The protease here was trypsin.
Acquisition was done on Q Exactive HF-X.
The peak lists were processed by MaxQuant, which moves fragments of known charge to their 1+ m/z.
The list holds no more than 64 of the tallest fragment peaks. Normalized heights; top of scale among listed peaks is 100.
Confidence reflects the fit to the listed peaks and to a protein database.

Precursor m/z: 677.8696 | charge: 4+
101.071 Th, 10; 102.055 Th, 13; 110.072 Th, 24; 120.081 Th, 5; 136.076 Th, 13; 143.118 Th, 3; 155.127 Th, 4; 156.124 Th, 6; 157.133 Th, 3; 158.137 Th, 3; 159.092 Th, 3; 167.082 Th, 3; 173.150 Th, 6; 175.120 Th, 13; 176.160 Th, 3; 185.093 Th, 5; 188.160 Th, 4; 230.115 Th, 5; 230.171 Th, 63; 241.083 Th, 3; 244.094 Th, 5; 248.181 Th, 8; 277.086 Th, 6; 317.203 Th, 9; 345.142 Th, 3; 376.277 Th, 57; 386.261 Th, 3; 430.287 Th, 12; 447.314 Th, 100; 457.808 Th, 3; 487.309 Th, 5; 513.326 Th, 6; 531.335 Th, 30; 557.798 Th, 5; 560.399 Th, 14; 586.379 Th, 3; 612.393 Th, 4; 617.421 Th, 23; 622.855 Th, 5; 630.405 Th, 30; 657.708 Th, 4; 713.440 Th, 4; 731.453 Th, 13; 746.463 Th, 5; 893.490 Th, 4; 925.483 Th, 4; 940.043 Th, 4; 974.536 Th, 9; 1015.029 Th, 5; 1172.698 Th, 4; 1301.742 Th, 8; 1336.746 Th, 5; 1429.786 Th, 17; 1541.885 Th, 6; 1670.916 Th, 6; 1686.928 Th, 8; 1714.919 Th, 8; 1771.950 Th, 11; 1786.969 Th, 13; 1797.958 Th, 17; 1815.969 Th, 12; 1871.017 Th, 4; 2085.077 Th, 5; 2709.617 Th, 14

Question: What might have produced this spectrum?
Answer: [TMT6plex]-SITVTQDEGIRPSTTM[Oxidation]EGLAK[TMT6plex] 0.99

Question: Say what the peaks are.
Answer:
y1: 376.277
y2: 447.314
y3: 560.399
y4: 617.421
y5: 746.463
y15^2+: 925.483
b1: 317.203
b2: 430.287
b3: 531.335
b4: 630.405
b5: 731.453
b7: 974.536
b11: 1429.786
b14: 1714.919
b15: 1815.969
y13-CH4SO: 1541.885
b3-H2O: 513.326
b4-H2O: 612.393
b5-H2O: 713.440
b15-H2O: 1797.958
b18-CH4SO: 2085.077
a14: 1686.928
internal PS-H2O: 167.082
internal PS: 185.093
internal TQ: 230.115
internal QD: 244.094
internal M[Oxidation]E: 277.086
internal TQD: 345.142
imm. Q: 101.071
imm. E: 102.055
intact tag: 230.171